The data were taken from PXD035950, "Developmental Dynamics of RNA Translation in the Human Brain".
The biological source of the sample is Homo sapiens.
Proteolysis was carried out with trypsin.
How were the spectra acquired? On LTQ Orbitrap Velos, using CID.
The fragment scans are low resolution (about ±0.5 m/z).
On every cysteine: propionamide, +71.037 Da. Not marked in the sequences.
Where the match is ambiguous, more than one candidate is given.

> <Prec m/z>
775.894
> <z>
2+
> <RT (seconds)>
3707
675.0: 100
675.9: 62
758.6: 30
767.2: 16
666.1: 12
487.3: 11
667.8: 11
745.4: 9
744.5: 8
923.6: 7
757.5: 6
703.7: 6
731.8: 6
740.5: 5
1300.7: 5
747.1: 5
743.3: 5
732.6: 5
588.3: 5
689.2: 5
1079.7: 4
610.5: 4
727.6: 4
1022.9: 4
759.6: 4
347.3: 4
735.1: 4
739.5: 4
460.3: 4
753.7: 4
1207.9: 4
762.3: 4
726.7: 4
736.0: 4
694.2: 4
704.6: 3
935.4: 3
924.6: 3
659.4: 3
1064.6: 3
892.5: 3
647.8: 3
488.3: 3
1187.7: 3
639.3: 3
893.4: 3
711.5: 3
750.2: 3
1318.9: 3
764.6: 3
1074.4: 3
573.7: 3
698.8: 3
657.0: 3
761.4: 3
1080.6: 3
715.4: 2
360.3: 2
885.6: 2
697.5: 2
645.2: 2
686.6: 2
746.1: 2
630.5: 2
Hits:
1. TTPGGTLFSTTPGGTR: tentative
Fragment annotation: 487.3 is y5, 588.3 is y6, 689.2 is y7, 923.6 is y9, 675.0 is y14²⁺, 1064.6 is b11, 666.1 is y14-H2O²⁺, 757.5 is b8-H2O, 767.2 is p-H2O²⁺, 488.3 is y5 M+1, 924.6 is y9 M+1